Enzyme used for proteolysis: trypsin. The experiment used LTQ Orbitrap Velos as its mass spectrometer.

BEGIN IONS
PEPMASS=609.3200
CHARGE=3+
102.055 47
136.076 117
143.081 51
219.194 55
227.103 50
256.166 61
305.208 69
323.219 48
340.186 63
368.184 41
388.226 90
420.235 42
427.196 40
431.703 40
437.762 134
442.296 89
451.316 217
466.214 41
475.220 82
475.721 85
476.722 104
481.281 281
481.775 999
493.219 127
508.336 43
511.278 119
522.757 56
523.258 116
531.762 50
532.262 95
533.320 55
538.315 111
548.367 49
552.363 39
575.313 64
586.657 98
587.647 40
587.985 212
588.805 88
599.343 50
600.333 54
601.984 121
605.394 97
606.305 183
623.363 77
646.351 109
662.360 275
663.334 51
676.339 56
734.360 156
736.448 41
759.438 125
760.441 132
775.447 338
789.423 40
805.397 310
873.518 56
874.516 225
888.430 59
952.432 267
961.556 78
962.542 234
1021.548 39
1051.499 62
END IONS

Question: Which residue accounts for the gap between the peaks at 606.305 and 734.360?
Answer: The two peaks differ by 128.055; this matches glutamine (Q), residue mass 128.059.

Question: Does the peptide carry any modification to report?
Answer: Yes, as follows: an iTRAQ 8-plex tag on the N-terminus and oxidation on M6.

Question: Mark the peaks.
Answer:
| m/z | ion |
|---|---|
| 493.22 | y4 |
| 606.31 | y5 +I |
| 734.36 | y6 +Q |
| 805.40 | y7 +A |
| 952.43 | y8 +M(ox) |
| 476.72 | y8^2 |
| 1051.50 | y9 +V |
| 420.24 | b1 +(itraq8)-D |
| 533.32 | b2 +I |
| 662.36 | b3 +E |
| 775.45 | b4 +L |
| 874.52 | b5 +V |
| 1021.55 | b6 +M(ox) |
| 888.43 | y8-64 |
| 587.99 | parent-64^3 |
| 102.06 | Imm-E |

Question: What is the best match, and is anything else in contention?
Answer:
- (itraq8)-DIELVM(ox)AQINCTR | confident

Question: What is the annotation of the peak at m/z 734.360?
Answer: Peak m/z 734.360 -> y6: the last 6 residues (QINCTR), charge 1+.

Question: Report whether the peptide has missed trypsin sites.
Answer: None.

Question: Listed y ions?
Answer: y4, y5, y6, y7, y8 and y9.

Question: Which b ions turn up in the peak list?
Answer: b1, b2, b3, b4, b5 and b6.